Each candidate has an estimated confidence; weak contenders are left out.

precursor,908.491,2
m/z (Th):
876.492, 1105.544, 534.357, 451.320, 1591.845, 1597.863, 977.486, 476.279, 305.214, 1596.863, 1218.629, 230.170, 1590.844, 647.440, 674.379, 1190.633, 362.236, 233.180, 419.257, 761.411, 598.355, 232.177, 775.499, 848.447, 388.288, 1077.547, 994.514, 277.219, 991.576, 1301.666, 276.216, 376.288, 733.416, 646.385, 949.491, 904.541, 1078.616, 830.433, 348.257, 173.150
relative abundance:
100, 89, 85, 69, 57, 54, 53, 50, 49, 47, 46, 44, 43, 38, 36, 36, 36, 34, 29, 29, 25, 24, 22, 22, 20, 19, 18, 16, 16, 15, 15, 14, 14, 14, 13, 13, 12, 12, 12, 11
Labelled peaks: 451.320 (y1 +K[+304.2071]), 598.355 (y2 +M[+15.9949]), 362.236 (b1 +[+304.2071]-G), 419.257 (b2 +G), 476.279 (b3 +G), 674.379 (b5 +PT), 761.411 (b6 +S), 848.447 (b7 +S), 977.486 (b8 +E), 1105.544 (b9 +Q), 1218.629 (b10 +I), 534.357 (y2-CH4SO), 647.440 (y3-CH4SO), 775.499 (y4-CH4SO), 904.541 (y5-CH4SO), 991.576 (y6-CH4SO), 830.433 (b7-H2O), 1301.666 (b11-CH4SO), 646.385 (a5), 733.416 (a6), 949.491 (a8), 1077.547 (a9), 1190.633 (a10), 876.492 (parent-CH4SO 2+), 305.214 (cleaved tag)
Putative IDs:
- [+304.2071]-GGGPTSSEQIM[+15.9949]K[+304.2071] (high)
Modifications: a TMTpro tag on the N-terminus, oxidation on M11 and a TMTpro tag on K12 | Calculated mass: 1814.9693 Da | Matched intensity: 69% | Bond coverage: 10 of 11 | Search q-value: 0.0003 | From protein: Apoptosis regulator BAX (BAX, Q07812) | Organism: Homo sapiens | Observed mass: 1814.967 Da | Residues the ladder does not order: P4-T5

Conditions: Sample: Homo sapiens. Conditions of this sample: strain: HEK293; material: cells; fraction: 8. Enzymatic digestion was performed using trypsin. Instrument used: Q Exactive. Fragmentation used: HCD.